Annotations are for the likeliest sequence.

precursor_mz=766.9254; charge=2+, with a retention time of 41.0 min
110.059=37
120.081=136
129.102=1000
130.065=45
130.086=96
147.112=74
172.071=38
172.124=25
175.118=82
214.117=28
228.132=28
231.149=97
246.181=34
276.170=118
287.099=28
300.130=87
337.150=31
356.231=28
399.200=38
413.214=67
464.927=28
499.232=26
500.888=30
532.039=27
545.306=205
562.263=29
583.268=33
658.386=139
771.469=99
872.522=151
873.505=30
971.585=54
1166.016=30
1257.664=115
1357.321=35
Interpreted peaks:
147.112	y1
246.181	y2
545.306	y5
658.386	y6
771.469	y7
872.522	y8
971.585	y9
276.170	b2
562.263	b5
129.102	y1-H2O
130.086	y1-NH3
356.231	y3-H2O
287.099	internal-GND
300.130	internal-GNQ
399.200	internal-GNQV
413.214	internal-LGNQ
120.081	imm. F
Candidate peptides: {"FKGNDVTLLGNQVK": "99%"}
Modified residues: none
Mass error: +0.3 ppm
Explained intensity: 76%
Protein's organism: Priestia megaterium
Observed mass: 1531.836 Da
Residues whose order the peaks leave open: F1-K2, G3-D5, G10-Q12

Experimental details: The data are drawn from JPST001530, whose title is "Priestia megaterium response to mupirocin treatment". Species of origin: Priestia megaterium NBRC 15308 = ATCC 14581. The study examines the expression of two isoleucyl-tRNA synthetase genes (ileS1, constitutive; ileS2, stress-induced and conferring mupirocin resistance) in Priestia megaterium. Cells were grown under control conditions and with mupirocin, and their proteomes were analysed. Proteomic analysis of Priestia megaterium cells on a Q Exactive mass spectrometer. Sample conditions: strain: NBRC 15308 (ATCC 14581). Peptides were generated by digestion with trypsin. Instrument | Q Exactive.